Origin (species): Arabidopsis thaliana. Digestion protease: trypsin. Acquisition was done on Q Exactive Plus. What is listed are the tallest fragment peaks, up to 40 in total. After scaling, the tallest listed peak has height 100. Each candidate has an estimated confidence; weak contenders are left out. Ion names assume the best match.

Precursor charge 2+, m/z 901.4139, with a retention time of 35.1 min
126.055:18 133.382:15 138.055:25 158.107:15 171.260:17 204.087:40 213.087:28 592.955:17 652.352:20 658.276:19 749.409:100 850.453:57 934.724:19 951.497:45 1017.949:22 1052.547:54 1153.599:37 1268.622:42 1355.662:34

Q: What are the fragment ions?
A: 652.352 y6 | 749.409 y7 | 850.453 y8 | 951.497 y9 | 1052.547 y10 | 1153.599 y11 | 1268.622 y12 | 1355.662 y13 | 213.087 b2-H2O

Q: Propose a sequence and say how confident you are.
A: ETESSDTTTTPTTTTTK - very strong, 99%

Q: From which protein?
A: Uncharacterized protein At1g09520 (At1g09520, Q0WLC9), residues 219 to 235.

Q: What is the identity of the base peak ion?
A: The ion y7 gives the peak at m/z 749.409; it corresponds to the last 7 residues (PTTTTTK), charge 1+.

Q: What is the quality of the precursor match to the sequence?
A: Theoretical m/z 901.4129; mass error +1.1 ppm.